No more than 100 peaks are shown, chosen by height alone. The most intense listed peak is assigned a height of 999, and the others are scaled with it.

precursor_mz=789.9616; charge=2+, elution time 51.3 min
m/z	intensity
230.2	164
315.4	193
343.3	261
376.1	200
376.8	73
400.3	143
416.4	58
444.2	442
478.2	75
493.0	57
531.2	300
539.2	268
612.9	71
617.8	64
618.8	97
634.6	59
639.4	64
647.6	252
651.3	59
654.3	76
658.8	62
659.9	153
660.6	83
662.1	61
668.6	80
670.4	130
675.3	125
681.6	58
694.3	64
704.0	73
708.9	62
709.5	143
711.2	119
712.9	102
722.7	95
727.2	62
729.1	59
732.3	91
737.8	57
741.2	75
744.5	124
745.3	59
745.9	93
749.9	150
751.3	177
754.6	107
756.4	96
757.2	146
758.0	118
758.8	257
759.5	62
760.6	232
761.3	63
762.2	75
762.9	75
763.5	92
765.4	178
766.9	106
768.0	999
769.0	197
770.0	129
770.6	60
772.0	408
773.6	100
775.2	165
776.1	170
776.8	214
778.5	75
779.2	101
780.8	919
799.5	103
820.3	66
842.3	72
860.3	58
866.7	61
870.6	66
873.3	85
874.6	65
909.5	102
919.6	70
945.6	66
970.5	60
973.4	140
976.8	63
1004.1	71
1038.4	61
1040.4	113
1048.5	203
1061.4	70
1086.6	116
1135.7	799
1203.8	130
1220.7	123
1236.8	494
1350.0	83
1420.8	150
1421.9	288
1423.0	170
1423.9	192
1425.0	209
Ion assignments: y1 +K(+229.16) 376.1, y2 +Y 539.2, y3 +K(+42.01) 709.5, y5 +EA 909.5, y7 +PE 1135.7, y8 +T 1236.8, y8^2 618.8, b1 +(+229.16)-I 343.3, b2 +T 444.2, b4 +PE 670.4, b5 +E 799.5, b6 +A 870.6, b8 +K(+42.01)Y 1203.8, y4-NH3 763.5, a1 315.4, a2 416.4
Peptide call: (+229.16)-ITPEEAK(+42.01)YK(+229.16)
Confidence in the match: very high, 99%
Molecular formula: C67[13C]8H121N13[15N]2O21; Theoretical neutral mass: 1577.9071 Da; Mass error: +1.0 ppm; Explained intensity: 24%; Bonds covered: 7 of 8; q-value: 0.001; Observed mass: 1577.909 Da

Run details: The analysed material came from Homo sapiens. Experimental condition: material: cells; health: high grade serous ovarian cancer; extract: acetyl-lysine peptide enrichment (acetylome); multiplexed conditions: cell line pairs (platinum-sensitive and resistant), carboplatin 8 h, 24 h or vehicle, plus bridge channel. The enzyme used for digestion was trypsin. Instrument: Orbitrap Fusion (fragmentation by CID). The fragment scans are low resolution (about ±0.5 m/z).